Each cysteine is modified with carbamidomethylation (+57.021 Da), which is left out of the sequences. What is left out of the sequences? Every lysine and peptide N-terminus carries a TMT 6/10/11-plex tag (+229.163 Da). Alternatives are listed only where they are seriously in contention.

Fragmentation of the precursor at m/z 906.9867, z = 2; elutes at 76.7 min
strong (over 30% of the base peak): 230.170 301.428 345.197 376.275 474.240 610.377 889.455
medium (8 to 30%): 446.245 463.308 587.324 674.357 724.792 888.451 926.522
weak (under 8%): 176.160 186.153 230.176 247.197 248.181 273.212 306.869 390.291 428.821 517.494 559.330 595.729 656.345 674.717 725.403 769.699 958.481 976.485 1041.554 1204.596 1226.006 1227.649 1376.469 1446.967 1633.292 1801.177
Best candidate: DEISVDSLDFSK
Confidence in the match: 0.99
Formula: C74[13C]8H131N15[15N]2O28
Monoisotopic mass: 1811.9559 Da
Share of listed intensity explained: 66%
Backbone bonds with an ion: 9 of 11
Source protein: Serine/threonine-protein phosphatase 2A 55 kDa regulatory subunit B beta isoform (Ppp2r2b, Q6ZWR4)
Protein positions: 402-413
Residues the ladder does not order: V5-D6, S7-L8
Explained peaks: tag ion 230.17 | b2 474.24 | b1 345.20 | y3 610.38 | y1 376.28 | a2 446.25 | b3 587.32 | b4 674.36 | b6 888.45 | y2 463.31 | y4 725.40 | a3 559.33 | b4-H2O 656.35

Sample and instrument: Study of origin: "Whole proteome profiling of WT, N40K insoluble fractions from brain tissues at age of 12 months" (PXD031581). organism=Mus musculus. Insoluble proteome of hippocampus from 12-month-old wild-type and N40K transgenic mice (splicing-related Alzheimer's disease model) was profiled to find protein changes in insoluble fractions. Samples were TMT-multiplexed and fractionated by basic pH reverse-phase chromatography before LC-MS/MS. Digestion was done with trypsin. MS2 spectra: HCD, acquired on Q Exactive HF.